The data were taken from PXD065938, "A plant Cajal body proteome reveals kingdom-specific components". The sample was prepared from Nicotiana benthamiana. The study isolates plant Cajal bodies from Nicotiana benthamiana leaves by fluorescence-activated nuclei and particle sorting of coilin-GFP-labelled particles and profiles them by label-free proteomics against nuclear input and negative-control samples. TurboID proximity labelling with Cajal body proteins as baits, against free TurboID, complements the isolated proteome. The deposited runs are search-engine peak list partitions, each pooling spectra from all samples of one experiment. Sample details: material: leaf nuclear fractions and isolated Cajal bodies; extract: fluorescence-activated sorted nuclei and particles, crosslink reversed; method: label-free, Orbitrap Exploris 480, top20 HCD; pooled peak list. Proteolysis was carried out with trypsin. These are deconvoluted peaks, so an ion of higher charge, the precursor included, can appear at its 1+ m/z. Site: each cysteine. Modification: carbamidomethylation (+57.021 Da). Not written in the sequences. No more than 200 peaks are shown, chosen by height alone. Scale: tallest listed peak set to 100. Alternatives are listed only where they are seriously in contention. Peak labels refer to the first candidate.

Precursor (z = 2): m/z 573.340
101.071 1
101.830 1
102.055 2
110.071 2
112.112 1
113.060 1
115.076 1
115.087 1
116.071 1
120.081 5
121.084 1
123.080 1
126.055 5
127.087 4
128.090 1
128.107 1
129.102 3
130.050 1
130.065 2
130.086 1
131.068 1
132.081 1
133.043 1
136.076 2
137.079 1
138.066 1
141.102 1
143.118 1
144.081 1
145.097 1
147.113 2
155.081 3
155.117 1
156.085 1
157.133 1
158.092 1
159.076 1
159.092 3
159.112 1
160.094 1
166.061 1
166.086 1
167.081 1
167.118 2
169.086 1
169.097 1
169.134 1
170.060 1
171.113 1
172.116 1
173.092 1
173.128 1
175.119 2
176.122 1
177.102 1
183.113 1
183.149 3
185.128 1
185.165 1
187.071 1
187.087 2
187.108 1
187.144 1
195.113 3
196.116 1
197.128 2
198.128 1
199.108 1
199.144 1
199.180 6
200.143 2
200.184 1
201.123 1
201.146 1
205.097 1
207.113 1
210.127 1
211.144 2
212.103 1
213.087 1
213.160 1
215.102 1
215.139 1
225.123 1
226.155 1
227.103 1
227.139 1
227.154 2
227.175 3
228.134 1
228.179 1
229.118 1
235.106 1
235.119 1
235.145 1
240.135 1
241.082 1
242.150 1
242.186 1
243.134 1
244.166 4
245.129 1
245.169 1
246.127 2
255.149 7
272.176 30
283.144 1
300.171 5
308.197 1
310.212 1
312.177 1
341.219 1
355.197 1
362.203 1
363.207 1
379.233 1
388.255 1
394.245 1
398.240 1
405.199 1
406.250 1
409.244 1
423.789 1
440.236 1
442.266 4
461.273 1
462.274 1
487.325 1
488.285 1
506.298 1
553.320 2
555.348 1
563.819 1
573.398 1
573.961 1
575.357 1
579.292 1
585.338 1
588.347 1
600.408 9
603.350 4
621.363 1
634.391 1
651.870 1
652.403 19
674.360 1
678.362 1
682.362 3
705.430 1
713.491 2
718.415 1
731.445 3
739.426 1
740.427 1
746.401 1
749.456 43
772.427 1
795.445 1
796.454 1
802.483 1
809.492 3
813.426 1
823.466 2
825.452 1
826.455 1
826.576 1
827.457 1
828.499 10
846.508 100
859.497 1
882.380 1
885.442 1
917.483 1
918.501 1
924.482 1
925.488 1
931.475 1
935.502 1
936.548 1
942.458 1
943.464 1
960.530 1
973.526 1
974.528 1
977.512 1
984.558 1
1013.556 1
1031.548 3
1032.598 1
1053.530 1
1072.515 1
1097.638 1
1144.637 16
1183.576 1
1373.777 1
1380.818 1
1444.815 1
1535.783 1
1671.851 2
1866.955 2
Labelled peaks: y1+ +K = 147.11, y2+ +P = 244.17, y4+ +PT = 442.27, y5+ +L = 555.35, y6+ +P = 652.40, y7+ +P = 749.46, y8+ +P = 846.51, b2+ +WI = 300.17, y1-H2O+ = 129.10, y1-NH3+ = 130.09, y2-H2O+ = 226.16, y2-NH3+ = 227.14, y6-H2O+ = 634.39, y7-H2O+ = 731.45, y8-H2O+ = 828.50, a2+ = 272.18, internal PP-CO = 167.12, internal PT-CO = 171.11, internal IP-CO = 183.15, internal PP = 195.11, internal PT = 199.11, internal IP = 211.14, internal IPP = 308.20, internal PLPT = 409.24, internal PPLPT = 506.30, internal PPPLPT = 603.35, imm(W) = 159.09, imm(W) iso1 = 160.09, internal PP iso1 = 196.12, y2+ iso1 = 245.17
Proposed peptide: WIPPPLPTPK
How sure: 99%
Modifications: none; Molecular formula: C58H88N12O12; Theoretical neutral mass: 1144.6645 Da; Matched intensity: 60%; Precursor neutral mass: 1144.665 Da